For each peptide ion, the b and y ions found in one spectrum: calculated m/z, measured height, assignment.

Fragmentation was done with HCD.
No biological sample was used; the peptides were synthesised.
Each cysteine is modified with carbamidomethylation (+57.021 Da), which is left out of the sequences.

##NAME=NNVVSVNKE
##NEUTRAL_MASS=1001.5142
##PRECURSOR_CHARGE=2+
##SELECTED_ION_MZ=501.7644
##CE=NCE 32
mz  relative abundance  label
148.060  3  y1
229.093  100  b2
276.155  24  y2
328.162  54  b3
390.198  34  y3
427.230  4  b4
489.267  10  y4
514.262  2  b5
576.299  61  y5
675.367  68  y6
774.436  22  y7
888.479  3  y8
//

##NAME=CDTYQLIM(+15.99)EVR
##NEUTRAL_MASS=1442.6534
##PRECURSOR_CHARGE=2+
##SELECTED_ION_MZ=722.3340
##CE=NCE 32
mz  relative abundance  label
175.119  32  y1
274.187  36  y2
276.065  88  b2
377.113  100  b3
403.230  21  y3
540.176  8  b4
550.265  50  y4
663.349  58  y5
668.234  8  b5
776.433  68  y6
781.319  4  b6
904.492  72  y7
1067.555  37  y8
1168.603  25  y9
1283.630  6  y10
//

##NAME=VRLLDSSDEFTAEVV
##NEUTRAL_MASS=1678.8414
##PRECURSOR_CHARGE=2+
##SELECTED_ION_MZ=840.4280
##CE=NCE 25
mz  relative abundance  label
118.086  3  y1
217.155  29  y2
346.197  6  y3
417.234  3  y4
482.345  4  b4
581.791  4  b10++
597.372  8  b5
632.314  22  b11++
667.833  26  b12++
732.354  100  b13++
781.888  24  b14++
886.463  5  b8
1015.505  13  b9
1162.574  26  b10
1263.622  20  b11
1334.659  16  b12
1463.701  34  b13
//

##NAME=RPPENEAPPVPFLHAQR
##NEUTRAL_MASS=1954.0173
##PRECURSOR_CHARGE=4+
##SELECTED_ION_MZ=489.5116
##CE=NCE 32
mz  relative abundance  label
175.119  5  y1
254.161  7  b2
256.140  5  y4++
297.653  2  b5++
303.178  2  y2
312.682  2  y5++
355.538  2  y9+++
362.175  14  b6++
374.215  9  y3
386.217  3  y6++
387.889  36  y10+++
397.693  10  b7++
434.743  67  y7++
480.257  14  b4
484.277  6  y8++
511.274  13  y4
532.804  12  y9++
581.330  100  y10++
594.299  23  b5
624.358  9  y5
723.342  63  b6
771.426  6  y6
794.379  26  b7
851.439  3  y15++
868.479  56  y7
967.547  5  y8
1064.600  9  y9
//

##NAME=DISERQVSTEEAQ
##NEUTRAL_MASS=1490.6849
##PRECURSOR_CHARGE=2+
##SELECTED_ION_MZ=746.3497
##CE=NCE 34
mz  relative abundance  label
147.076  100  y1
218.114  49  y2
229.118  12  b2
316.150  2  b3
347.156  3  y3
414.714  2  b7++
573.275  1  b10++
601.294  15  b5
729.353  17  b6
828.421  35  b7
915.453  15  b8
1016.501  14  b9
1145.543  38  b10
1263.581  9  y11
1274.586  61  b11
1345.623  24  b12
//

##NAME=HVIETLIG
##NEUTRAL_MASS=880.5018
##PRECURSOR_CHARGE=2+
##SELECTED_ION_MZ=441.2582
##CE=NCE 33
mz  relative abundance  label
189.123  63  y2
237.135  100  b2
240.134  5  b4++
350.219  37  b3
479.261  44  b4
580.309  99  b5
693.393  55  b6
806.477  5  b7
//

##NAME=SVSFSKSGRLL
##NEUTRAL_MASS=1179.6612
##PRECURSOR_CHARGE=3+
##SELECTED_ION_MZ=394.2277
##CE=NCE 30
mz  relative abundance  label
132.102  7  y1
187.108  27  b2
337.221  11  y6++
380.737  36  y7++
454.272  20  y8++
458.309  20  y4
497.788  96  y9++
545.341  100  y5
547.322  9  y10++
673.436  27  y6
760.468  71  y7
907.536  2  y8
//

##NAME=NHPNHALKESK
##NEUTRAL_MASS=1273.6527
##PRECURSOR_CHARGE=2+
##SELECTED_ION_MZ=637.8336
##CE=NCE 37
mz  relative abundance  label
147.113  28  y1
234.145  39  y2
252.109  100  b2
349.162  15  b3
363.187  10  y3
406.735  4  y7++
491.282  10  y4
512.283  10  y9++
580.812  5  y10++
604.366  9  y5
671.301  8  b6
675.404  9  y6
784.385  7  b7
812.462  9  y7
926.505  7  y8
1023.558  38  y9
//